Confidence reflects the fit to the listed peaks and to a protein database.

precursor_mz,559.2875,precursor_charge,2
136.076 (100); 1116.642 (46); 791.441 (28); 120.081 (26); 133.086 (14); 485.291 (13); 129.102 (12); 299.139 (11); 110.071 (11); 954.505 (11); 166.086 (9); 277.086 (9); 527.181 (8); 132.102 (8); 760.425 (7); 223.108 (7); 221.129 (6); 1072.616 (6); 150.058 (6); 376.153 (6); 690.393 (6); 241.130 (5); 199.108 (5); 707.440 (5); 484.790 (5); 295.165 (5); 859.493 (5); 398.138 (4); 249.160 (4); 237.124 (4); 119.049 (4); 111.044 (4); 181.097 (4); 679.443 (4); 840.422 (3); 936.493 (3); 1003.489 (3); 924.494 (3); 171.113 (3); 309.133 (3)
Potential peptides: {"YYTSRPALF": "98%"}
Intensity explained: 45% | Bond coverage: 4 of 8 | Species: Homo sapiens | Precursor neutral mass: 1116.560 Da
Annotated peaks:
imm(F) 120.081
imm(Y) 136.076
y1 166.086
a2 299.139
y6 690.393
y7 791.441
y8-H2O 936.493
y8 954.505

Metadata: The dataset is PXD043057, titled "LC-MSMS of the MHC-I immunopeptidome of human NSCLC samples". Sample species: Homo sapiens. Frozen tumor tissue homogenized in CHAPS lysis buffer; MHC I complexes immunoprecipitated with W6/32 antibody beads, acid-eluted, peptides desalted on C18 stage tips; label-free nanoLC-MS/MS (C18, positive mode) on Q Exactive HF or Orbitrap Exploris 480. Sample details: material: lung tumor tissue; clinical group: non-small cell lung carcinoma; extract: MHC class I immunoprecipitation (W6/32), eluted peptides. No protease was used to prepare these peptides.